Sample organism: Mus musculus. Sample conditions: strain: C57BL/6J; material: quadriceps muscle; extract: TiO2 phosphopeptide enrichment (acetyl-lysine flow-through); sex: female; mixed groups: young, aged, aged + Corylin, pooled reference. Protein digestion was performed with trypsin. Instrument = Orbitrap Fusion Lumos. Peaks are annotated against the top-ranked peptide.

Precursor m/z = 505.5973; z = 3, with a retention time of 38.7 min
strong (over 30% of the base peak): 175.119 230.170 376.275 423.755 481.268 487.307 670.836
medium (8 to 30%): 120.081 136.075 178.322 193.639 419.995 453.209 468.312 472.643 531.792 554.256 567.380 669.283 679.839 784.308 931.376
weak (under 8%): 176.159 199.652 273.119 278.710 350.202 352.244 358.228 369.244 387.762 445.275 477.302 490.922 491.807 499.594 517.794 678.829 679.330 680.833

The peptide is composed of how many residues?
It contains 10 residues.

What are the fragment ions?
120.081 -> imm(F), 136.075 -> imm(Y), 175.119 -> y1, 193.639 -> b1^2, 230.170 -> tag ion, 273.119 -> y2-17, 423.755 -> b5^2, 453.209 -> y3, 468.312 -> b2-17, 481.268 -> b6^2, 499.594 -> precursor-18^3, 531.792 -> b7^2, 554.256 -> y4, 567.380 -> b3-17, 669.283 -> y5, 670.836 -> b9^2, 784.308 -> y6, 931.376 -> y7

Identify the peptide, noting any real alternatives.
[+229.1629]-RVVFDDTYDR (0.99)

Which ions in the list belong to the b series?
b1, b5, b6, b7 and b9.

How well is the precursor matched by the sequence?
Computed m/z 505.5982, giving -1.8 ppm error.

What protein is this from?
Carbonic anhydrase 3 (Ca3, P16015), residues 67 to 76.

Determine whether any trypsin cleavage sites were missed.
1, located after R1.